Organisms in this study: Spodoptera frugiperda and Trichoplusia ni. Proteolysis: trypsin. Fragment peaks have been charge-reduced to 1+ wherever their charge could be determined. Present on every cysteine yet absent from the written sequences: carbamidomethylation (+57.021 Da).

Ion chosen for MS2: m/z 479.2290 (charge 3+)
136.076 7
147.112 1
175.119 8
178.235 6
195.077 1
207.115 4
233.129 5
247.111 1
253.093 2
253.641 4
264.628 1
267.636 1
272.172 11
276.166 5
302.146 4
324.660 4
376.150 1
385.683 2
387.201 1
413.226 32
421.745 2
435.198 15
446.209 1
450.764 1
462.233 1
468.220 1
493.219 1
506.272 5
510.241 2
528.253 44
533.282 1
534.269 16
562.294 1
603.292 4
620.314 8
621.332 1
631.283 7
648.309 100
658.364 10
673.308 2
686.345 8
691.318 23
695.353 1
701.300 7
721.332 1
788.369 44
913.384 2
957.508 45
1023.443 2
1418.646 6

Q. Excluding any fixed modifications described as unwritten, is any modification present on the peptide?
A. No modifications to list.

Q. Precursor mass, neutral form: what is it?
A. Multiplying (m/z − 1.00728) by 3 gives a neutral mass of 1434.665 Da.

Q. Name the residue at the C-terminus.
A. Arginine (R)

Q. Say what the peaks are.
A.
mz,ion
175.12,y1 +R
276.17,y2 +T
413.23,y3 +H
207.12,y3^2
528.25,y4 +D
264.63,y4^2
691.32,y5 +Y
788.37,y6 +P
435.20,b3 +YRD
534.27,b4 +V
267.64,b4^2
648.31,b5 +N
324.66,b5^2
1023.44,b8 +PYD
631.28,b10^2 +HT
510.24,y4-H2O
673.31,y5-H2O
385.68,y6-H2O^2
446.21,b7-NH3^2
506.27,a4
620.31,a5
253.09,int. DH
376.15,int. PYD
136.08,imm(Y)

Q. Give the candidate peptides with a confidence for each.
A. YRDVNPYDHTR
ID confidence: firm, 99%
Other contenders: -